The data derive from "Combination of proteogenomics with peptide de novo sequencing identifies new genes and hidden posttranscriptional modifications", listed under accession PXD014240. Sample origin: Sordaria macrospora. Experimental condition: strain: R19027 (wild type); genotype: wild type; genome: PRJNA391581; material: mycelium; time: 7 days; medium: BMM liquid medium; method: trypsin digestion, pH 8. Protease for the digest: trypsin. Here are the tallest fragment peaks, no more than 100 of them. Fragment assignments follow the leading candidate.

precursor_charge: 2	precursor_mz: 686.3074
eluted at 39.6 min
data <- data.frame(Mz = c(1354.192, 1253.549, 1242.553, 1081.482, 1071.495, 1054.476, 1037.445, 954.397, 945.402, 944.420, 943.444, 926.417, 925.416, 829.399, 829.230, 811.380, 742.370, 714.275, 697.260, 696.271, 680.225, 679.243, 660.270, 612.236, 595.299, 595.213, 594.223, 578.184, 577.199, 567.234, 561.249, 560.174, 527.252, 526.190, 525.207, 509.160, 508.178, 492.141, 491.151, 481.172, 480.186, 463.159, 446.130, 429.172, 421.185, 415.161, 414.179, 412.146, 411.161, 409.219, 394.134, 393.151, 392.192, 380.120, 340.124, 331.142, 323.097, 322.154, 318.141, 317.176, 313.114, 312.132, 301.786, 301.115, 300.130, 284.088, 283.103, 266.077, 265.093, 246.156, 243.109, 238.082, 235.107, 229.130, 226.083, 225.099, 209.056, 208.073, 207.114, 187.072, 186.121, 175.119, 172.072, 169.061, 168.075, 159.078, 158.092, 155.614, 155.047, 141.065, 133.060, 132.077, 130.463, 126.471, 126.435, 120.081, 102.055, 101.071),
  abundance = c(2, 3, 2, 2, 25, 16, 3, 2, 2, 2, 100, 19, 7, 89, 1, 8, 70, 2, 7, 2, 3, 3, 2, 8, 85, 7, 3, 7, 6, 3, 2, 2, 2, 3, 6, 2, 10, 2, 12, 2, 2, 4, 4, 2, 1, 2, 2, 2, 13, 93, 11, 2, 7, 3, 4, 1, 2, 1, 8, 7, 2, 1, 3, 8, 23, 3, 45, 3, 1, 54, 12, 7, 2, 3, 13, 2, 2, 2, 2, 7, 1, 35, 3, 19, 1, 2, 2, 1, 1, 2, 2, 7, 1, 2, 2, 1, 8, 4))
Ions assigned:
  175.12 y1
  246.16 y2
  409.22 y3
  595.30 y4
  742.37 y5
  829.40 y6
  943.44 y7
  1071.50 y8
  1242.55 y10
  187.07 b2
  301.12 b3
  429.17 b4
  158.09 y1-NH3
  229.13 y2-NH3
  392.19 y3-NH3
  811.38 y6-H2O
  926.42 y7-NH3
  1054.48 y8-NH3
  527.25 y8-H2O++
  169.06 b2-H2O
  283.10 b3-H2O
  284.09 b3-NH3
  411.16 b4-H2O
  412.15 b4-NH3
  525.21 b5-H2O
  526.19 b5-NH3
  612.24 b6-H2O
  102.06 a1
  159.08 a2
  172.07 int. GN
  207.11 int. SF-CO
  235.11 int. SF
  243.11 int. NQ
  300.13 int. GNQ
  421.19 int. SFW
  101.07 immonium Q
  120.08 immonium F
Proposed sequence: EGNQNSFWYAR
Assignment confidence: almost certain, 99%
Mods: none; Elemental formula: C61H82N18O19; Precursor error: -0.1 ppm; Backbone bonds with an ion: 10 of 10; Order not fixed by the main ion series: none